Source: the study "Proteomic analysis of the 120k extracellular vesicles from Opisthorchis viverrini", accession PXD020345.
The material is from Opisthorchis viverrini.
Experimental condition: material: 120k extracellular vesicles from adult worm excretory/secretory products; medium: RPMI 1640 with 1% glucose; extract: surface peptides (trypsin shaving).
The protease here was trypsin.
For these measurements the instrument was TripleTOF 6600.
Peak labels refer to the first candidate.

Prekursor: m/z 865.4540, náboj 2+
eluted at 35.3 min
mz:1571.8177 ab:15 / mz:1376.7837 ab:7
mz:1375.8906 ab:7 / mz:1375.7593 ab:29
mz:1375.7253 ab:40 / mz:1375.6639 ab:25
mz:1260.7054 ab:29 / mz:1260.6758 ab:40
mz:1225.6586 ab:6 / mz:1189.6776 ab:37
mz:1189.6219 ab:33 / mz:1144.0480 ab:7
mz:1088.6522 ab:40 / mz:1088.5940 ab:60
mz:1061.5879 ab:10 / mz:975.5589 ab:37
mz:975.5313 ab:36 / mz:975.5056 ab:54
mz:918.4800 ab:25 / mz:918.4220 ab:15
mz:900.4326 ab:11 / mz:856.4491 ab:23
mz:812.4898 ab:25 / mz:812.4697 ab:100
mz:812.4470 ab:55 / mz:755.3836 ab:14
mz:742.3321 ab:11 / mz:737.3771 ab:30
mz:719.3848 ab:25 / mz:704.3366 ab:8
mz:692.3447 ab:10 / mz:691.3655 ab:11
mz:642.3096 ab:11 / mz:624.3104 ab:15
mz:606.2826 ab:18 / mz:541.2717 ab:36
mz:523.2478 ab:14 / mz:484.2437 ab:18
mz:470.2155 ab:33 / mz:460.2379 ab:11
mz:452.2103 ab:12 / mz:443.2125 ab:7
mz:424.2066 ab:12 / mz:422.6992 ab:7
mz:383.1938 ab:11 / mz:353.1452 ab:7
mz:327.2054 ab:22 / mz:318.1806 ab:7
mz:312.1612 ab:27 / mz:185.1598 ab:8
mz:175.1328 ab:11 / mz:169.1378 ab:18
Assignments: y8 812.4697; y9 +Y 975.5313; y10 +L 1088.5940; y11 +T 1189.6776; y12 +A 1260.7054; y13 +D 1375.7253; y15 +PV 1571.8177; b5 470.2155; b6 +A 541.2717; b7 +T 642.3096; b8 +L 755.3836; b5-18 452.2103; b6-18 523.2478; b7-18 624.3104; b8-18 737.3771; b9-18 900.4326; parent-18(2+) 856.4491; LAAA internal 327.2054; PVDA internal 383.1938; PVDAT internal 484.2437
Suggested sequence: TGPVDATLYPLAAAVDR
ID confidence: 90%
Modifications: none | Precursor mass error: -6.5 ppm | Measured neutral mass: 1728.893 Da | Order taken from the database: T1-G2, P3-V4, P10-R17